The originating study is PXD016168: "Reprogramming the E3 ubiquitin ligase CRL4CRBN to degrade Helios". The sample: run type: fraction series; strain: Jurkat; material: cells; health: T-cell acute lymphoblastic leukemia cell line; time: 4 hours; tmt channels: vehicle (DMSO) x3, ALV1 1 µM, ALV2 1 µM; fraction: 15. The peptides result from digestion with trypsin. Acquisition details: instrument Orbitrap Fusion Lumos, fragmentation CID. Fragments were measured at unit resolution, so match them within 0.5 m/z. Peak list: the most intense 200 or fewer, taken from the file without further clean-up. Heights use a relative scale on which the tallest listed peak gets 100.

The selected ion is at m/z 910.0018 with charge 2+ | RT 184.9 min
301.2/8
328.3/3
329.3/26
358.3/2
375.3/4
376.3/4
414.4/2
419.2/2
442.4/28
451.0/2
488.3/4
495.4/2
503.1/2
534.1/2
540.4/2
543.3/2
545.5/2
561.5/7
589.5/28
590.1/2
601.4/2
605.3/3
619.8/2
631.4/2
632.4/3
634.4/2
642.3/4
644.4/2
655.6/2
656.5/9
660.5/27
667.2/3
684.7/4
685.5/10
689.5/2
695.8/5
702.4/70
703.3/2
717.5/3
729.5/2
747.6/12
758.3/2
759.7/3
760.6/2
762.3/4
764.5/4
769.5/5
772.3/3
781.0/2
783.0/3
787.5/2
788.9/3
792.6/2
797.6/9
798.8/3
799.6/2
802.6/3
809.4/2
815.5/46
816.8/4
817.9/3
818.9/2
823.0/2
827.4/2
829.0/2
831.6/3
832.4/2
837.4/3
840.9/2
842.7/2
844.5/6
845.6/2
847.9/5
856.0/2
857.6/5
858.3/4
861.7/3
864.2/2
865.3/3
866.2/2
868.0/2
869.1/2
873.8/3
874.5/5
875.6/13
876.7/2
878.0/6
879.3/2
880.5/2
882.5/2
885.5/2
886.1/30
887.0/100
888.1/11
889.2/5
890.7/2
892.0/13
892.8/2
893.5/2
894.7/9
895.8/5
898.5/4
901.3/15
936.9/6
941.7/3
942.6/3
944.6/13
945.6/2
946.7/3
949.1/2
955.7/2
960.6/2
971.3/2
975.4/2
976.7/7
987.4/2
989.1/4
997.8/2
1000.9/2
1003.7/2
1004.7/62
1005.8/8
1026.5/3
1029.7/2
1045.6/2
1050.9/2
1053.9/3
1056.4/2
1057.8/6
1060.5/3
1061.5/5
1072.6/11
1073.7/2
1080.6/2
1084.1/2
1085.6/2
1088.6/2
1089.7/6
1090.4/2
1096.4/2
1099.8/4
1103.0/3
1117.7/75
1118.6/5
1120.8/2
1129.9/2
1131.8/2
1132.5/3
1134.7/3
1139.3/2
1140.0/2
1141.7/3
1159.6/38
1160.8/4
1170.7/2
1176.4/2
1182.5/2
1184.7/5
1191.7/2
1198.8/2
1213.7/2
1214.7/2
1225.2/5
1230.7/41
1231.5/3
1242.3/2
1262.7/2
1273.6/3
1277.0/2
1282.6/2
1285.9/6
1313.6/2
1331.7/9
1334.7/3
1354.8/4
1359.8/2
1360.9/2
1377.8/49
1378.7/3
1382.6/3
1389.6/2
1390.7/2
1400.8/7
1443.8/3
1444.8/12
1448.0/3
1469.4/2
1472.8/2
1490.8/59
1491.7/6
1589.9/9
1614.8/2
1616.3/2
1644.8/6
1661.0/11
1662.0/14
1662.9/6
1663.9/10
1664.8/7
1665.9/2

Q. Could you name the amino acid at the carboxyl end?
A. Arginine, R.

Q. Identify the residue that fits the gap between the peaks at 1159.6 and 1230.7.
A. The separation is 71.1, consistent with alanine (A) at residue mass 71.0.

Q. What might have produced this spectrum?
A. (+229.16)-VLFASQEIPAS(+27.99)PFR (fairly confident)

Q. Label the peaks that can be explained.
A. 329.3 = b1 | 419.2 = y3 | 442.4 = b2 | 561.5 = a3 | 589.5 = b3 | 605.3 = y5 | 660.5 = b4 | 685.5 = y6-17 | 702.4 = y6 | 703.3 = y6+i | 747.6 = b5 | 815.5 = y7 | 857.6 = b6-18 | 875.6 = b6 | 876.7 = b6+i | 901.3 = precursor-18^2 | 944.6 = y8 | 945.6 = y8+i | 976.7 = a7 | 1004.7 = b7 | 1005.8 = b7+i | 1072.6 = y9 | 1073.7 = y9+i | 1099.8 = b8-18 | 1117.7 = b8 | 1118.6 = b8+i | 1141.7 = y10-18 | 1159.6 = y10 | 1213.7 = y11-17 | 1214.7 = b9 | 1230.7 = y11 | 1231.5 = y11+i | 1285.9 = b10 | 1377.8 = y12 | 1378.7 = y12+i | 1400.8 = b11 | 1490.8 = y13 | 1491.7 = y13+i | 1644.8 = b13

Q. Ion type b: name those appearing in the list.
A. b1, b2, b3, b4, b5, b6, b7, b8, b9, b10, b11 and b13.

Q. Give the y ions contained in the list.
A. y3, y5, y6, y7, y8, y9, y10, y11, y12 and y13.

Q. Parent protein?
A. Filamin-B (FLNB, O75369), residues 823 to 836.